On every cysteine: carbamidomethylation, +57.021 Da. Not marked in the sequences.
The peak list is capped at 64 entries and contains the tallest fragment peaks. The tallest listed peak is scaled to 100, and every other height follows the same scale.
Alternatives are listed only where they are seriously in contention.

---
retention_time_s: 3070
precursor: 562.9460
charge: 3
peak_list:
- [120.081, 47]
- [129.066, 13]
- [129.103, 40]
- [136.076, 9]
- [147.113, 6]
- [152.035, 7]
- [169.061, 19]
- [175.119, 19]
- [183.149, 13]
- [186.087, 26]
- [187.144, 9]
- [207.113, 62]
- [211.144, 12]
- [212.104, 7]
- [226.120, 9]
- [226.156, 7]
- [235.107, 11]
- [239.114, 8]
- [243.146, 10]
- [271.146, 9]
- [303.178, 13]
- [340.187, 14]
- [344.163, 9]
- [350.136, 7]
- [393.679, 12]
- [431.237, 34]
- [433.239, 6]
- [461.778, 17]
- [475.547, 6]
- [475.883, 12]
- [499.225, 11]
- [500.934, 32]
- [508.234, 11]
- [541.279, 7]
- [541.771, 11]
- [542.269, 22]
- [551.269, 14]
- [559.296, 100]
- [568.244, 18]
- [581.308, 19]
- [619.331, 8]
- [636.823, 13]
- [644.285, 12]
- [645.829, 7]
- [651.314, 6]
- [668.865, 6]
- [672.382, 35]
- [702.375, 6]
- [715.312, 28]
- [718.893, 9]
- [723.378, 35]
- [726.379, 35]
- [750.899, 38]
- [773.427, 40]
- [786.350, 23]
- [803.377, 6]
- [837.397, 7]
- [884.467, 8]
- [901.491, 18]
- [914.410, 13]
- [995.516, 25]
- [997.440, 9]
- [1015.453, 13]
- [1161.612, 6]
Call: KYEM[+15.9949]FAQTLQQQR
Confidence in the match: 99%
Next best: -
Bonds covered: 9 of 12
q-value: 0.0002
From protein: vesicle-fusing ATPase (WBGene00097739, A0A454Y2F2)
Position in protein: 764-776
Measured neutral mass: 1685.816 Da
Residues whose order the peaks leave open: K1-M4
Fragment matches: 559.30 -> y(4), 120.08 -> imm F, 773.43 -> y(6), 672.38 -> y(5), 431.24 -> y(3), 715.31 -> b(5), 786.35 -> b(6), 542.27 -> y(4)-NH3, 175.12 -> y(1), 901.49 -> y(7), 568.24 -> b(4), 1015.45 -> b(8), 303.18 -> y(2), 914.41 -> b(7), 393.68 -> b(6)²⁺, 508.23 -> b(8)²⁺, 499.23 -> b(8)-H2O²⁺, 997.44 -> b(8)-H2O, 136.08 -> imm Y, 884.47 -> y(7)-NH3, 651.31 -> b(5)-CH4SO

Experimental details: The study's record names Caenorhabditis briggsae and Pristionchus pacificus. Conditions of this sample: material: whole animals (gravid adults); genotype: wild type; treatment: IgG control (rabbit IgG); time: adult; extract: immunoprecipitation. Proteolysis: trypsin. Mass spectrometer Q Exactive Plus, fragmentation HCD.